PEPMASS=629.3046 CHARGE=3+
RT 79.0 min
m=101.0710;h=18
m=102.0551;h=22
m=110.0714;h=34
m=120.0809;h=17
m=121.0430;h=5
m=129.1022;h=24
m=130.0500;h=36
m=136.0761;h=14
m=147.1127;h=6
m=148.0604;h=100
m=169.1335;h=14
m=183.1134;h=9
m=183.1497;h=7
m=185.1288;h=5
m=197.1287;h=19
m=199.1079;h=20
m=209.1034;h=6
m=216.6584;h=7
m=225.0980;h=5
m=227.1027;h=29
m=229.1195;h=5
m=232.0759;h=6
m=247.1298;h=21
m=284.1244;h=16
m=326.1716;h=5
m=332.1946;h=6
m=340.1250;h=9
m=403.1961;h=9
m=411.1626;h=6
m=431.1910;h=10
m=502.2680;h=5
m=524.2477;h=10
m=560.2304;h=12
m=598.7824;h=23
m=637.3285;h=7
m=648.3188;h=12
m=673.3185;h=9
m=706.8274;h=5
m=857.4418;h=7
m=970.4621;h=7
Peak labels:
m/z 148.0604: y1
m/z 247.1298: y2
m/z 197.1287: b2
m/z 326.1716: b3
m/z 648.3188: b12^2
m/z 130.0500: y1-H2O
m/z 229.1195: y2-H2O
m/z 169.1335: a2
m/z 185.1288: int. LA
m/z 199.1079: int. PE-CO
m/z 209.1034: int. AH
m/z 225.0980: int. HS
m/z 227.1027: int. PE
m/z 232.0759: int. CQ
m/z 284.1244: int. PEG
m/z 340.1250: int. HSD
m/z 411.1626: int. AHSD
m/z 431.1910: int. PEGF
m/z 673.3185: int. PEGFEI
m/z 101.0710: Q immonium
m/z 102.0551: E immonium
m/z 110.0714: H immonium
m/z 120.0809: F immonium
Peptide: VPEGFEILAHSDICQVE
Conf.: highly likely
Precursor error: -0.4 ppm
Bonds covered: 5 of 16
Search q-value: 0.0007
Protein match: GMP synthase [glutamine-hydrolyzing] subunit A (guaAA, Q58970)
Position in protein: 132-148
Species: Methanocaldococcus jannaschii
Observed mass: 1884.892 Da
Termini: one end was not made by the enzyme

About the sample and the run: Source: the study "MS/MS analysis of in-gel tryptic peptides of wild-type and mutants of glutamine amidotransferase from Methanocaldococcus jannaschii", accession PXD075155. Sample origin: Methanocaldococcus jannaschii. Recorded for this sample: material: purified recombinant glutamine amidotransferase, in-gel tryptic peptides; genotype: D110N substitution. Cleavage enzyme: trypsin. Recorded on Q Exactive HF.